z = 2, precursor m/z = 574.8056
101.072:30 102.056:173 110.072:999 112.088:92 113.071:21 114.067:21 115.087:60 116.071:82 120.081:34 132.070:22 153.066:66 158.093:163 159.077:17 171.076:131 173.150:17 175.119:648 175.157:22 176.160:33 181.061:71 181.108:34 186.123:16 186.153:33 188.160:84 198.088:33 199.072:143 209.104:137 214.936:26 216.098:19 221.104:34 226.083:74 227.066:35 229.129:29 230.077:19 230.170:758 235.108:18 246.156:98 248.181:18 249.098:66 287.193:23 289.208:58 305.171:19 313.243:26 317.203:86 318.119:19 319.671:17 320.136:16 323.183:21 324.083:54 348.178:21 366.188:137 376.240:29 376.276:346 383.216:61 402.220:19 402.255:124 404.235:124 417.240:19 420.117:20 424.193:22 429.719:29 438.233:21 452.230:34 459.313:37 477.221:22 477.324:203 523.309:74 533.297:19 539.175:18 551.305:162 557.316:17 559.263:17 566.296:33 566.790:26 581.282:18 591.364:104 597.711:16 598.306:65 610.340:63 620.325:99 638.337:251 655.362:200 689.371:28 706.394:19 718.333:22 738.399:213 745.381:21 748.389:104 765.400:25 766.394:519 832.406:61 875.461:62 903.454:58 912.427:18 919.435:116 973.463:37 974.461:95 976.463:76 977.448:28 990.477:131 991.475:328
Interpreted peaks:
- y1, 175.119
- y2, 246.156
- y3, 383.216
- y5, 598.306
- y6, 745.381
- y7, 832.406
- b1, 317.203
- b2, 404.235
- b3, 551.305
- b4, 638.337
- b5, 766.394
- b6, 903.454
- b6++, 452.230
- y1-NH3, 158.093
- y2-NH3, 229.129
- y3-NH3, 366.188
- y5-NH3, 581.282
- b3-H2O, 533.297
- b4-H2O, 620.325
- b5-H2O, 748.389
- a1, 289.208
- a2, 376.240
- a3, 523.309
- a4, 610.340
- a5, 738.399
- a6, 875.461
- prec-NH3++, 566.296
- internal HA-CO, 181.108
- internal SQ-H2O, 198.088
- internal HA, 209.104
- internal SQ, 216.098
- internal SF, 235.108
- internal SQHA, 424.193
- imm(Q), 101.072
- imm(H), 110.072
- imm(R-NH3), 112.088
- imm(F), 120.081
- cleaved tag, 230.170
Matches:
- (tmt)-SSFSQHAR - confident
PTMs: a TMT 6/10/11-plex tag on the N-terminus | Chemical formula: C46[13C]4H78N15[15N]O15 | Calculated monoisotopic mass: 1147.5937 Da | Intensity explained: 60% | Protein: Prelamin-A/C (Lmna, P48678) | Position in protein: 428-435 | Species: Mus musculus

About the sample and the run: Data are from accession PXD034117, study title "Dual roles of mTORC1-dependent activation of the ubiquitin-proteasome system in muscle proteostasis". The sample under study is from Mus musculus. Conditions of this sample: material: skeletal muscle. The sample was digested using trypsin. Spectra from Q Exactive HF.